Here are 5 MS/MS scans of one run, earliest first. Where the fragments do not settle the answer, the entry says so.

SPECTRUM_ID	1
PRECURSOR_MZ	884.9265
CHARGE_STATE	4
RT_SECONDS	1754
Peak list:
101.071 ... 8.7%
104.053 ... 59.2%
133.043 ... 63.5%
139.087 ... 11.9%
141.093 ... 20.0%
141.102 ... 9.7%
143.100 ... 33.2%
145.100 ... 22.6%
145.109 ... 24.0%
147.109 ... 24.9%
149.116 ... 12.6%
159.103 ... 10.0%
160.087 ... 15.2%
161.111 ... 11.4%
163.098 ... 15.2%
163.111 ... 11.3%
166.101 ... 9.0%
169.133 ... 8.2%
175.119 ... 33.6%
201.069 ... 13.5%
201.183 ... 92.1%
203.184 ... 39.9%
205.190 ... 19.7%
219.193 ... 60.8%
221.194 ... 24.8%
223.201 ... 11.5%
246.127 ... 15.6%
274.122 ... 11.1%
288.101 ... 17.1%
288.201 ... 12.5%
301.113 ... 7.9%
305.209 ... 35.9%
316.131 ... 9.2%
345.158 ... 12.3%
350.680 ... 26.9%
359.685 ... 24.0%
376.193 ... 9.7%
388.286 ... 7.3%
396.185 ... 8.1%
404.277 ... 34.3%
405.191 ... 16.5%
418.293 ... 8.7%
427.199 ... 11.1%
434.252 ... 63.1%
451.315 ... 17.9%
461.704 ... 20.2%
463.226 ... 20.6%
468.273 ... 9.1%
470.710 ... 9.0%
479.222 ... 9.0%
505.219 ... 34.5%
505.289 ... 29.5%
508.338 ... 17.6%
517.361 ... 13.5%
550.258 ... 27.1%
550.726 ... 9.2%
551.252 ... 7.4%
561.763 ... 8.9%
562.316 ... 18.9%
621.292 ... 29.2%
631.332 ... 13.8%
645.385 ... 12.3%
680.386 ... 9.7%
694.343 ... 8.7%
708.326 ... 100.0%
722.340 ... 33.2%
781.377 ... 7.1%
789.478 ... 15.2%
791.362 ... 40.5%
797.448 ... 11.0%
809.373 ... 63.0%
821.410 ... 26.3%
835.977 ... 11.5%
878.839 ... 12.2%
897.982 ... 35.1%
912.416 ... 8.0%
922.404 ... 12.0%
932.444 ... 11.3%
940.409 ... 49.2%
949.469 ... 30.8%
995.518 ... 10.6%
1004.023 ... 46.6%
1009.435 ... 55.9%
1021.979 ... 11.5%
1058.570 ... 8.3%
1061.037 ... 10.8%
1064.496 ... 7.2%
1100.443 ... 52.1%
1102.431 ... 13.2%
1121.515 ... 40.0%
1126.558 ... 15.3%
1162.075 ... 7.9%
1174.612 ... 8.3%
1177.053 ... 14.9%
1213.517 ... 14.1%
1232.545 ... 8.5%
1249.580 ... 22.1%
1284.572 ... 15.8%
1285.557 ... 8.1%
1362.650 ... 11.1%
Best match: [+304.2054]-EAGC[+57.0215]SMC[+57.0215]LAMNPDK[+304.2054]LQGDQISASSSNR as its M+1 isotope (99%)
Fragment annotation: [(101.071, "imm Q"), (104.053, "imm M"), (133.043, "imm C(cam)"), (175.119, "y1"), (246.127, "int C[+57.0215]L-28"), (274.122, "int C[+57.0215]L"), (301.113, "int QGD"), (305.209, "tag ion"), (345.158, "int C[+57.0215]LA"), (376.193, "y3"), (434.252, "b1"), (463.226, "y4"), (505.289, "b2"), (550.258, "y5"), (562.316, "b3"), (621.292, "y6"), (645.385, "int PDK[+304.2054]"), (694.343, "a4"), (708.326, "y7"), (722.340, "b4"), (781.377, "a5"), (789.478, "int DK[+304.2054]LQ"), (791.362, "b5-18"), (809.373, "b5"), (821.410, "y8"), (897.982, "y14(2+)"), (912.416, "a6"), (922.404, "b6-18"), (932.444, "y9-17"), (940.409, "b6"), (949.469, "y9"), (995.518, "y16-17(2+)"), (1004.023, "y16(2+)"), (1061.037, "y17(2+)"), (1064.496, "y10"), (1100.443, "b7"), (1121.515, "y11"), (1126.558, "y18(2+)"), (1162.075, "y19(2+)"), (1213.517, "b8"), (1232.545, "y12-17"), (1249.580, "y12"), (1284.572, "b9"), (1362.650, "y13")]

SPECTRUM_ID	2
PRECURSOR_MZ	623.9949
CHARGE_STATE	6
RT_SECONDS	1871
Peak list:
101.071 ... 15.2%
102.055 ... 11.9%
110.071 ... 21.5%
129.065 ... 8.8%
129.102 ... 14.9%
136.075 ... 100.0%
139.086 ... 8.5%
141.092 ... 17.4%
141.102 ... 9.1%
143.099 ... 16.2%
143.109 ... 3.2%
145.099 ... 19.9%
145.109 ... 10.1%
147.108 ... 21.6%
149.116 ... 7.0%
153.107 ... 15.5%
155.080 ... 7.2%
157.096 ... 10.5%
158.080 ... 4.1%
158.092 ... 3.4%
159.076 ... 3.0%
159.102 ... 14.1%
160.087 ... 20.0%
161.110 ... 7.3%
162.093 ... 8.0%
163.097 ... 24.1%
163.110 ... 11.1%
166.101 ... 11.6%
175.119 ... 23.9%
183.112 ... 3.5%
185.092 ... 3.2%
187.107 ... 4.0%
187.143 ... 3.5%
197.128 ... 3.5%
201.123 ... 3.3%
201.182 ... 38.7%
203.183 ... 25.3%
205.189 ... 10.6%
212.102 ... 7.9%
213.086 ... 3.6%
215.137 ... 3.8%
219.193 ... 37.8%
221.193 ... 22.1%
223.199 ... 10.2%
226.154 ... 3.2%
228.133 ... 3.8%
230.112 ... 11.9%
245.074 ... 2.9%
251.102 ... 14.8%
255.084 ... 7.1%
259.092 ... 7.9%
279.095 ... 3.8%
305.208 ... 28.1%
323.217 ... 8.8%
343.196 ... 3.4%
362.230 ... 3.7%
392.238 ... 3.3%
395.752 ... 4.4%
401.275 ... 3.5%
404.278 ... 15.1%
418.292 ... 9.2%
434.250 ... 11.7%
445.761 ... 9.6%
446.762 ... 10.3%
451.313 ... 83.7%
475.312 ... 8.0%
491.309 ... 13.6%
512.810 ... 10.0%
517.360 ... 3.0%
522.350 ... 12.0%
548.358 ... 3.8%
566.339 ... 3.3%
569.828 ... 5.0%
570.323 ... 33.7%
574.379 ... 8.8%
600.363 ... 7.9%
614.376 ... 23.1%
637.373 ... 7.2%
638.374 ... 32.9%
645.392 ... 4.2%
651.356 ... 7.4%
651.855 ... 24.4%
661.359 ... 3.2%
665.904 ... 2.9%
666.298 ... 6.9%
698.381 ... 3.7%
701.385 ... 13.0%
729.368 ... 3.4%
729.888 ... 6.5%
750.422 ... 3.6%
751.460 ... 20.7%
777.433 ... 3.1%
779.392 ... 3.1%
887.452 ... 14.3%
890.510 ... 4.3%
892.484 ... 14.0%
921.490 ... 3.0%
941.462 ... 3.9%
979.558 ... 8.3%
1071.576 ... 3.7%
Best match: [+304.2054]-ETGK[+304.2054]DYVGAEDPGVQSVTQIYNYYK[+304.2054] as its M+2 isotope (40%) or [+304.2054]-ETGK[+304.2054]DYVGAEDPGVQSVTQIYN[+0.9840]YYK[+304.2054] as its M+1 isotope (35%) or [+304.2054]-ETGK[+304.2054]DYVGAEDPGVQSVTQ[+0.9840]IYNYYK[+304.2054] as its M+1 isotope (10%) or [+304.2054]-ETGK[+304.2054]DYVGAEDPGVQ[+0.9840]SVTQIYNYYK[+304.2054] as its M+1 isotope (10%)
The 1 Da shift has two readings: isotope or deamidation.
Fragment annotation for the leading candidate: [(101.071, "imm Q"), (102.055, "imm E"), (136.075, "imm Y"), (228.133, "int VGA"), (305.208, "tag ion"), (343.196, "int TQI"), (434.250, "b1"), (451.313, "y1"), (512.810, "b4(2+)"), (570.323, "b5(2+)"), (614.376, "y2"), (651.855, "b6(2+)"), (701.385, "b7(2+)"), (729.888, "b8(2+)"), (777.433, "y3"), (887.452, "b11(2+)")]

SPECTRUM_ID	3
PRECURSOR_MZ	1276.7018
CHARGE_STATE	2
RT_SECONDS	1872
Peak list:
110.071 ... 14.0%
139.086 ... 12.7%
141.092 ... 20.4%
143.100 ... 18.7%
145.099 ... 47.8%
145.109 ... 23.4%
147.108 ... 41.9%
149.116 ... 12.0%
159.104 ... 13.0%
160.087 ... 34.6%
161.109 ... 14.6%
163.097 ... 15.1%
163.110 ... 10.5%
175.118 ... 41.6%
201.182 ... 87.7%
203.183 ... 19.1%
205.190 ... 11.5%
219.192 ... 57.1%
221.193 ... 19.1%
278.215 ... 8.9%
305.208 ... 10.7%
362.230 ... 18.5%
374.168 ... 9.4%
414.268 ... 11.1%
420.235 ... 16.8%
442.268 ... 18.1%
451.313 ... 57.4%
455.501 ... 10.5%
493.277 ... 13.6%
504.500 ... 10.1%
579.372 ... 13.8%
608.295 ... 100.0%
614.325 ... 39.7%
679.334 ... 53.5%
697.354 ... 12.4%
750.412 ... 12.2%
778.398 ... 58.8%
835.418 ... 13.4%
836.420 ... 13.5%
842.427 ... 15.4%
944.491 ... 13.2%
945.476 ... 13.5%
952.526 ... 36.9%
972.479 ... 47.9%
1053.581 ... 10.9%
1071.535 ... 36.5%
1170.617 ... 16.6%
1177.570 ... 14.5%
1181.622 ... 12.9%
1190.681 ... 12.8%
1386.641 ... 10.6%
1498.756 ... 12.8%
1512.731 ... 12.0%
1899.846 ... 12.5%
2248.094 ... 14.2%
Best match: [+304.2054]-GMDAVGHVVTVQTPFEGAK[+304.2054] as its M+1 isotope (99%)
Fragment annotation: [(110.071, "imm H"), (305.208, "tag ion"), (362.230, "b1"), (374.168, "int PFE"), (451.313, "y1"), (493.277, "b2"), (579.372, "y3"), (608.295, "b3"), (679.334, "b4"), (778.398, "b5"), (835.418, "b6"), (836.420, "b6 M+1"), (952.526, "y6"), (972.479, "b7"), (1053.581, "y7"), (1071.535, "b8"), (1170.617, "b9"), (1181.622, "y8"), (1498.756, "b12")]

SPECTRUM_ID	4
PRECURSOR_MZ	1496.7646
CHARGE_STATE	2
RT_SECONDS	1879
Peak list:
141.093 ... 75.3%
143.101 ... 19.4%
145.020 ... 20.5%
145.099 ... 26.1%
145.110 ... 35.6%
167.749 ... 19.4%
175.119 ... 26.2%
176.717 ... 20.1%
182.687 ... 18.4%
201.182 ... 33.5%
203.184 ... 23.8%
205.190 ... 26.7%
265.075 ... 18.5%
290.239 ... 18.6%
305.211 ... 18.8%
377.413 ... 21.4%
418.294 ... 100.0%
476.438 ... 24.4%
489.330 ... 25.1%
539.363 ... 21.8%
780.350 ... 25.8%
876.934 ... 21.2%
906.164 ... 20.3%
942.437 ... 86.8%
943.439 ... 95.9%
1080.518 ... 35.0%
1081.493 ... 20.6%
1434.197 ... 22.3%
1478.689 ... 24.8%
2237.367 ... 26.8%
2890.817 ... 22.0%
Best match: [+304.2054]-LASEEMDK[+304.2054]PYYIPENC[+57.0215]PIGR as its M+2 isotope (90%)
Fragment annotation: [(175.119, "y1"), (305.211, "tag ion"), (418.294, "b1"), (489.330, "b2"), (942.437, "y8"), (943.439, "y8 M+1"), (1080.518, "b7"), (1478.689, "y12")]

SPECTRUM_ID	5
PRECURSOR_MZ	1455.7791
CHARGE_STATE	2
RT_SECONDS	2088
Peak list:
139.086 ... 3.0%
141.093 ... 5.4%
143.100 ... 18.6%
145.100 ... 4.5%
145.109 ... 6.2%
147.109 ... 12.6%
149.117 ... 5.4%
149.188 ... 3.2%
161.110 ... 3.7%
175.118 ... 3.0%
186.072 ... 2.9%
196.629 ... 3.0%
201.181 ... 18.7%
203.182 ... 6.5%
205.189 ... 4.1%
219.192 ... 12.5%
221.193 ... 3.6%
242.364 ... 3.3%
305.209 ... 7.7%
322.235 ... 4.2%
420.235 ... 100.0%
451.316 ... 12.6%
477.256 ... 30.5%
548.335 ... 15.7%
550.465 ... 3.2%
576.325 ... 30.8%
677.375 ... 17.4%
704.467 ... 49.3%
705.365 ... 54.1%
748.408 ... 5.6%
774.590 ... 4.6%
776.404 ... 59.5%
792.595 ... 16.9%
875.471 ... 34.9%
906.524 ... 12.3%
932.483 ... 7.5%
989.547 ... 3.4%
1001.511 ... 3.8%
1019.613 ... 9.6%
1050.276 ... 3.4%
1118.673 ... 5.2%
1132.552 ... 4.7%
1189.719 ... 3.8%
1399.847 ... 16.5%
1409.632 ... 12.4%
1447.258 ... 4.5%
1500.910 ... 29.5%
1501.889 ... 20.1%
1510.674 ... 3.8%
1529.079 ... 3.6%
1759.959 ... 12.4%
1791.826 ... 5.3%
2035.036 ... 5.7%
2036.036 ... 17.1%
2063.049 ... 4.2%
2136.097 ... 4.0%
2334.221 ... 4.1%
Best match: [+304.2054]-DGVEAVGSMGSDTPLAVLSDRPK[+304.2054] as its M+1 isotope (99%)
Fragment annotation: [(305.209, "tag ion"), (420.235, "b1"), (451.316, "y1"), (477.256, "b2"), (548.335, "a3"), (576.325, "b3"), (677.375, "a4"), (704.467, "y3"), (705.365, "b4"), (748.408, "a5"), (776.404, "b5"), (875.471, "b6"), (906.524, "y5"), (932.483, "b7"), (989.547, "y16(2+)"), (1001.511, "b8-18"), (1019.613, "y6"), (1118.673, "y7"), (1132.552, "b9-18"), (1189.719, "y8"), (1399.847, "y10"), (1409.632, "b12"), (1500.910, "y11"), (1510.674, "b13"), (1759.959, "y14"), (1791.826, "b16"), (2035.036, "y17"), (2036.036, "y17 M+1"), (2334.221, "y20")]

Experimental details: The sample was prepared from Microcystis aeruginosa. Experimental condition: strain: FACHB-905; material: cells; medium: BG-11 with varied phosphorus; time: 7 days; mixed conditions: phosphorus 5.4 mg/L (2 replicates), 0.054 mg/L (3 replicates), 0 mg/L (3 replicates); fraction: SCX fraction 10. Cleavage enzyme: trypsin. MS/MS on Q Exactive HF, fragmentation by HCD.